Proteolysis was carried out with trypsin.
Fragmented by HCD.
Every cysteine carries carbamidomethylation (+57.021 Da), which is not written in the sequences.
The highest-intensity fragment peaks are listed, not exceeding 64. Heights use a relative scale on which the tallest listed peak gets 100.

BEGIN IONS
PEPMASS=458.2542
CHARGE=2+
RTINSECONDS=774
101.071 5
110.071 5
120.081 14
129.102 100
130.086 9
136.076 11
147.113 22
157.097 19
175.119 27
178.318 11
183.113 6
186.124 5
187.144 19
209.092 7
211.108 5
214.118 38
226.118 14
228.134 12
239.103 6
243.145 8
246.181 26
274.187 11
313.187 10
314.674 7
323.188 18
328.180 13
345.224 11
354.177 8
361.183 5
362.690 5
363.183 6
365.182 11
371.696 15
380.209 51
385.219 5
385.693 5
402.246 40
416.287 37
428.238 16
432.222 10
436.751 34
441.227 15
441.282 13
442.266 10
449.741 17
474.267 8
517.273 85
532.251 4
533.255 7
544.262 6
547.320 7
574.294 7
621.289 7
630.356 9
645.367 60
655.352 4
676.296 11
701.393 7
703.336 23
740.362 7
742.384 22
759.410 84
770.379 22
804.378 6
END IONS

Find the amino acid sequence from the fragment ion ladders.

With m/z 458.2542 and charge 2+, the precursor has a neutral mass of 914.494 Da.

y-ion series, C-terminus onward, starting at 19.018 (water plus a proton):
y1 175.119: +156.101 = R
y2 274.187: +99.068 = V
y3 402.246: +128.059 = Q
y4 517.273: +115.027 = D
y5 645.367: +128.094 = K
y6 759.410: +114.043 = N
Intact peptide (MH+) less the final y ion: 156.09 = a gap that could be R, or G + V

The steps fix <156.09>NKDQVR, where a mass stands for residues that they leave open.

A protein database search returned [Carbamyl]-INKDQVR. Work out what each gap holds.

156.09 = [Carbamyl]-I (calculated 156.090)
Calculated mass 914.493 Da; observed 914.494 Da.

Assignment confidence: 0.90
Fragment annotation: 175.119 y1+ | 274.187 y2+ | 402.246 y3+ | 517.273 y4+ | 645.367 y5+ | 323.188 y5++ | 759.410 y6+ | 380.209 y6++ | 157.097 b1+ | 385.219 y3-NH3+ | 314.674 y5-NH3++ | 742.384 y6-NH3+ | 371.696 y6-NH3++ | 129.102 a1+ | 243.145 a2+ | 449.741 p-NH3++ | 228.134 QV internal | 101.071 imm. Q